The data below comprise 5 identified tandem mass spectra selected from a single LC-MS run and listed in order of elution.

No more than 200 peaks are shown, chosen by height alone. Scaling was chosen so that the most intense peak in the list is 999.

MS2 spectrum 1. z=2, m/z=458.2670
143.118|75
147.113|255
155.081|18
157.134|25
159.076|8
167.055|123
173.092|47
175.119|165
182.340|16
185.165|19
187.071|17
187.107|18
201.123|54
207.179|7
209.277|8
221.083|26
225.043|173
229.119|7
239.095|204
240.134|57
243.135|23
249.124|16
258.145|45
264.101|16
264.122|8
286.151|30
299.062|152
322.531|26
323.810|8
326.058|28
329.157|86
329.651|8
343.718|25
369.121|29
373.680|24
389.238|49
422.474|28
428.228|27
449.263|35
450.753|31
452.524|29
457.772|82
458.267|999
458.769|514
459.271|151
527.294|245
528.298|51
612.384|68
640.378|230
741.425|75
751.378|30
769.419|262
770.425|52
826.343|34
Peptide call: GRN[Deamidated]VVLEK (95%)
Annotated peaks:
147.113  y1 +K
389.238  y3 +LE
329.157  b3 +GRN[Deamidated]
428.228  b4 +V
527.294  b5 +V
640.378  b6 +L
769.419  b7 +E
258.145  y2-H2O
612.384  a6
741.425  a7
449.263  precursor-H2O^2
458.267  precursor^2
243.135  int LE
458.769  precursor^2 iso1
459.271  precursor^2 iso2
528.298  b5 iso1
770.425  b7 iso1

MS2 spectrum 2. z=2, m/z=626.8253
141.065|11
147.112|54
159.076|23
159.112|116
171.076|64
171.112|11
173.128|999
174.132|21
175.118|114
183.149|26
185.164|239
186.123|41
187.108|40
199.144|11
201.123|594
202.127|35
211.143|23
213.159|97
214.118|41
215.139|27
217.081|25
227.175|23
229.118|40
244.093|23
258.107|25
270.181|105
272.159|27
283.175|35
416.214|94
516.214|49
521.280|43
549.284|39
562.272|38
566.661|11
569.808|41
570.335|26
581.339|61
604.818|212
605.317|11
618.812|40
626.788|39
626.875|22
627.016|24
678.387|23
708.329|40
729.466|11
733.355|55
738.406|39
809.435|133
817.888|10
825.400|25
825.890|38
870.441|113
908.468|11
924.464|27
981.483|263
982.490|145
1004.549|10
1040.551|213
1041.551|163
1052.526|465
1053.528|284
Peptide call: SLAGN[Deamidated]AEYTVVK (99%)
Annotated peaks:
147.112  y1 +K
738.406  y6
809.435  y7 +A
924.464  y8 +N[Deamidated]
981.483  y9 +G
1052.526  y10 +A
201.123  b2 +SL
272.159  b3 +A
173.128  a2
199.144  int VV
244.093  int AGN[Deamidated]
174.132  a2 iso1
202.127  b2 iso1
982.490  y9 iso1
1053.528  y10 iso1

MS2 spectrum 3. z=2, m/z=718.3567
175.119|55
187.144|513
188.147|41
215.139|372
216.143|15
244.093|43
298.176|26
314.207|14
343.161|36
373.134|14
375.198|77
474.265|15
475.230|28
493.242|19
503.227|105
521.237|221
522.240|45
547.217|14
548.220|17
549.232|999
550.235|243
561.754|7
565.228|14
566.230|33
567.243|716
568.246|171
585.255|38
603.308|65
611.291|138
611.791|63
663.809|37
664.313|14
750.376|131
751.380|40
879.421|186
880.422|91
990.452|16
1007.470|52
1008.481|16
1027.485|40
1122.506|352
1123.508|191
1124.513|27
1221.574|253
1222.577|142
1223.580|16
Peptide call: TIVDQQ[Deamidated]FEVAQ[Deamidated]R (99%)
Annotated peaks:
175.119  y1 +R
375.198  y3 +AQ[Deamidated]
474.265  y4 +V
603.308  y5 +E
750.376  y6 +F
879.421  y7 +Q[Deamidated]
1007.470  y8 +Q
1122.506  y9 +D
561.754  y9^2
1221.574  y10 +V
611.291  y10^2
215.139  b2 +TI
314.207  b3 +V
990.452  y8-NH3
187.144  a2
244.093  int DQ
343.161  int VDQ
373.134  int DQQ[Deamidated]
188.147  a2 iso1
216.143  b2 iso1
611.791  y10^2 iso1
751.380  y6 iso1
880.422  y7 iso1
1008.481  y8 iso1
1123.508  y9 iso1
1124.513  y9 iso2
1222.577  y10 iso1
1223.580  y10 iso2

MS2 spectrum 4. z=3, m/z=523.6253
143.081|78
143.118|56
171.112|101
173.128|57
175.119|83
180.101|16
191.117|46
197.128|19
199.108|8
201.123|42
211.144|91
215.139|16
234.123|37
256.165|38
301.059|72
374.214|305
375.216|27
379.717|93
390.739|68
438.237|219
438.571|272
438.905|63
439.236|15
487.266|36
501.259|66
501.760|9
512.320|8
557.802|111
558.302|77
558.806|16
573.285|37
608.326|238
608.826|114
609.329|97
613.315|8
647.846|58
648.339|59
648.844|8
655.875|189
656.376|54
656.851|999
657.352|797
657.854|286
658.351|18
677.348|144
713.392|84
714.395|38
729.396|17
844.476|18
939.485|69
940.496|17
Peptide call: AALPTLNELRDAGAR isolated at M+1 (99%)
Annotated peaks:
175.119  y1 +R
374.214  y4 +AGA
379.717  y7^2 +LRD
501.259  y9^2 +NE
557.802  y10^2 +L
608.326  y11^2 +T
656.851  y12^2 +P
438.237  y12^3
713.392  y13^2 +L
143.081  b2 +AA
256.165  b3 +L
647.846  y12-H2O^2
648.339  y12-NH3^2
171.112  int PT-CO
197.128  int TL-H2O
199.108  int PT
211.144  int LP
215.139  int TL
375.216  y4 iso1
438.571  y12^3 iso1
438.905  y12^3 iso2
439.236  y12^3 iso3
501.760  y9^2 iso1
558.302  y10^2 iso1
558.806  y10^2 iso2
608.826  y11^2 iso1
609.329  y11^2 iso2
648.844  y12-NH3^2 iso1
657.352  y12^2 iso1
657.854  y12^2 iso2
658.351  y12^2 iso3

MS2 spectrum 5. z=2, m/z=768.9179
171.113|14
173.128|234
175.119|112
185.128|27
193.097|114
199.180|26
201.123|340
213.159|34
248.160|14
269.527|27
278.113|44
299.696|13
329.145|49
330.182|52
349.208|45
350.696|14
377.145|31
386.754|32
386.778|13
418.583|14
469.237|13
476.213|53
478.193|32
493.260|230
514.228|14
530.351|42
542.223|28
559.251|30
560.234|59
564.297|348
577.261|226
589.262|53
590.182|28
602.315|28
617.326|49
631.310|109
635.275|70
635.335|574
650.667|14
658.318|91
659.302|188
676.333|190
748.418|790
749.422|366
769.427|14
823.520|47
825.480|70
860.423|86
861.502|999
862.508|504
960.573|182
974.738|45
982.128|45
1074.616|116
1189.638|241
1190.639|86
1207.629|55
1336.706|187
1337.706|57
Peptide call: VTFN[Deamidated]NVIIAAGSTTK (98%)
Annotated peaks:
248.160  y2 +TK
349.208  y3 +T
493.260  y5 +GS
564.297  y6 +A
635.335  y7 +A
748.418  y8 +I
861.502  y9 +I
960.573  y10 +V
1074.616  y11 +N
1189.638  y12 +N[Deamidated]
1336.706  y13 +F
201.123  b2 +VT
577.261  b5 +FN[Deamidated]N
676.333  b6 +V
617.326  y7-H2O
330.182  b3-H2O
559.251  b5-H2O
560.234  b5-NH3
658.318  b6-H2O
659.302  b6-NH3
173.128  a2
185.128  int IA
213.159  int VI
329.145  int N[Deamidated]NV
377.145  int FN[Deamidated]N
476.213  int FN[Deamidated]NV
478.193  int TFN[Deamidated]N
749.422  y8 iso1
862.508  y9 iso1
1190.639  y12 iso1
1337.706  y13 iso1

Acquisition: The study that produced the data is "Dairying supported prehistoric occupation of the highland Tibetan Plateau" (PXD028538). Sample conditions: extract: SP3 protein extraction, tryptic peptides. Protein digestion was performed with trypsin. Measurements were performed with Q Exactive as the instrument.